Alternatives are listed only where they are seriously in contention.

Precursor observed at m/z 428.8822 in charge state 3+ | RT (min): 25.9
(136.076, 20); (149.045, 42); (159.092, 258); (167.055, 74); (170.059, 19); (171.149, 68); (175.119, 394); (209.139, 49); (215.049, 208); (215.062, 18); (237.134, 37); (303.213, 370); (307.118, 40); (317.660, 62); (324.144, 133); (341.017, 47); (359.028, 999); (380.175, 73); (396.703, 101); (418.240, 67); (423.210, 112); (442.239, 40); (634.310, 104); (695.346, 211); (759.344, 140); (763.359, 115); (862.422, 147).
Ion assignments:
ion	m/z
imm. W	159.092
y1	175.119
HV-CO internal	209.139
HV internal	237.134
y2	303.213
y5^2+	317.660
b2	324.144
y3	418.240
b3	423.210
y5	634.310
y6	763.359
y7	862.422
ID: WHVVESEDKR, probability 99%
Modifications: none | Calculated mass: 1283.6258 Da | Precursor mass error: -0.8 ppm | Matched intensity: 47% | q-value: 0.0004 | Measured neutral mass: 1283.625 Da | Order not fixed by the main ion series: W1-H2, S6-E7

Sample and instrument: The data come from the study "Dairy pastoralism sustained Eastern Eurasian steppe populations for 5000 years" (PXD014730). Dental calculus demineralized, proteins extracted with a modified SP3 protocol, digested and analysed by LC-MS/MS on a Thermo Q Exactive. Sample details: organism: Homo sapiens (ancient); material: dental calculus; extract: demineralized, SP3 protein extraction. Digestion of the proteins employed trypsin. Mass spectrometer: Q Exactive.